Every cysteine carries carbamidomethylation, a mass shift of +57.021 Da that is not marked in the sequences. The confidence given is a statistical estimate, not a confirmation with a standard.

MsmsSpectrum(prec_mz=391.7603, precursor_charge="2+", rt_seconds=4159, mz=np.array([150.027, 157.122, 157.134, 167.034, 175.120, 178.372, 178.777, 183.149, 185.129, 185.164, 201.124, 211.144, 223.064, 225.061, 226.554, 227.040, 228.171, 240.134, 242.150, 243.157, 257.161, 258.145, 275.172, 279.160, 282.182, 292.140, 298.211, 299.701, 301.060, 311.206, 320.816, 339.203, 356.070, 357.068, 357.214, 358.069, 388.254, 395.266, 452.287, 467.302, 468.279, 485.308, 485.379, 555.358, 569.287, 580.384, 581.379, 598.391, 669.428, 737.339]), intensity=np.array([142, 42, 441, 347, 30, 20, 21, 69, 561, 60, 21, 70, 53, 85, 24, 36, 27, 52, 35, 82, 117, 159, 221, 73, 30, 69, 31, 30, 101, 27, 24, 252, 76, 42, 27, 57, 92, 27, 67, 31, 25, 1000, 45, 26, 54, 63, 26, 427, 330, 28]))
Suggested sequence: LALPLQK
Confidence: secure, 99%
Close rivals: none
Monoisotopic mass: 781.5062 Da | Mass error: -0.2 ppm | Intensity explained: 70% | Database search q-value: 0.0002 | From protein: Carbamoyl phosphate synthase large chain, C-terminal section (carB2, O67233) | Protein's organism: Aquifex aeolicus | Neutral mass: 781.506 Da | Residues whose order the peaks leave open: Q6-K7
Assignments:
485.308 y4+
185.129 b2+
157.134 a2+
598.391 y5+
669.428 y6+
339.203 int(PLQ)
275.172 y2+
258.145 y2-NH3+
257.161 y2-H2O+
388.254 y3+
243.157 y4++
211.144 int(LP)
183.149 int(LP-CO)
452.287 int(LPLQ)
242.150 int(LQ)
298.211 b3+
299.701 y5++
282.182 int(ALP)
395.266 b4+
468.279 y4-NH3+

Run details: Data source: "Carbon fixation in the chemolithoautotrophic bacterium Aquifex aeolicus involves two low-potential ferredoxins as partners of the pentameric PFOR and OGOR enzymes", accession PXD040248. The sample derives from Aquifex aeolicus. Sample conditions: strain: VF5; material: cells; medium: SME mineral medium with H2/CO2 and thiosulfate; time: late exponential phase; extract: soluble fraction. The peptides come from proteins digested with trypsin. For these measurements the instrument was Q Exactive and fragmentation was done by HCD.